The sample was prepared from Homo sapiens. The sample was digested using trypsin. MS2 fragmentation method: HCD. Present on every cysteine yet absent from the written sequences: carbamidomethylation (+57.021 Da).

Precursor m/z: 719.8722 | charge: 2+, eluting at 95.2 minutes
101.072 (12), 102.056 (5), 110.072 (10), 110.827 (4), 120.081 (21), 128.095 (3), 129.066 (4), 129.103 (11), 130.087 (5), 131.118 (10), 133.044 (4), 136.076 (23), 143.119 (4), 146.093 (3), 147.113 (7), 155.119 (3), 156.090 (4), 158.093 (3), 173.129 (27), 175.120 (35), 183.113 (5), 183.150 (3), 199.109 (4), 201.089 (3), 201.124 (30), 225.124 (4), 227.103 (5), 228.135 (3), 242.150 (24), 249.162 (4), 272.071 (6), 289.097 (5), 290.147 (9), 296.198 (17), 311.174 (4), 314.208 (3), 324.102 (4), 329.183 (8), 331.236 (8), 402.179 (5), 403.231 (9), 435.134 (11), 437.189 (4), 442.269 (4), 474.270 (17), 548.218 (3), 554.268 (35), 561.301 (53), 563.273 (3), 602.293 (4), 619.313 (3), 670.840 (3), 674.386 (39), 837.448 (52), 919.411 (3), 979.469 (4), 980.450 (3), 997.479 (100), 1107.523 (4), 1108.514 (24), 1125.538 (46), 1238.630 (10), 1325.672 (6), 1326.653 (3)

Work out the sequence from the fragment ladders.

From precursor m/z 719.8722 and charge 2+, the neutral mass comes to 1437.730 Da.

y ladder from the C-terminus, baseline water + proton = 19.018:
y1 175.120: +156.102 = R
y2 290.147: +115.027 = D
y3 403.231: +113.084 = L/I
y4 474.270: +71.039 = A
y5 561.301: +87.031 = S
y6 674.386: +113.085 = L/I
y7 837.448: +163.062 = Y
y8 997.479: +160.031 = C(+57.02)
y9 1125.538: +128.059 = Q
y10 1238.630: +113.092 = L/I
Last y -> MH+ (whole peptide): 200.11 = possibly L/I + S, or T + V

b ions read from the N-terminal end; the starting point is a proton (1.007):
b2 201.124: +200.117 = possibly L/I + S, or T + V
b3 314.208: +113.084 = L/I
b4 442.269: +128.061 = Q
b5 602.293: +160.024 = C(+57.02)

Sequence with mass gaps: [200.117 Da]LQCYLSALDR. Any L could be I.

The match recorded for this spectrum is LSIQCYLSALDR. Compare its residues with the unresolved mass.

200.117 = LS (calculated 200.116)
Its calculated mass is 1437.729 Da, and the precursor gives 1437.730.

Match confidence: secure, 99%
Explained peaks: Imm-Q = 101.07, Imm-C(cam) = 133.04, Imm-Y = 136.08, y1-NH3 = 158.09, a2 = 173.13, y1 = 175.12, b2-H2O = 183.11, b2 = 201.12, IQ internal = 242.15, QC internal = 289.10, y2 = 290.15, b3-H2O = 296.20, b3 = 314.21, CY internal = 324.10, y6-NH3²⁺ = 329.18, IQC internal = 402.18, y3 = 403.23, CYL internal = 437.19, b4 = 442.27, y4 = 474.27, y9-H2O²⁺ = 554.27, y5 = 561.30, y9²⁺ = 563.27, b5 = 602.29, y6 = 674.39, y7 = 837.45, y8-H2O = 979.47, y8-NH3 = 980.45, y8 = 997.48, y9-H2O = 1107.52, y9-NH3 = 1108.51, y9 = 1125.54, y10 = 1238.63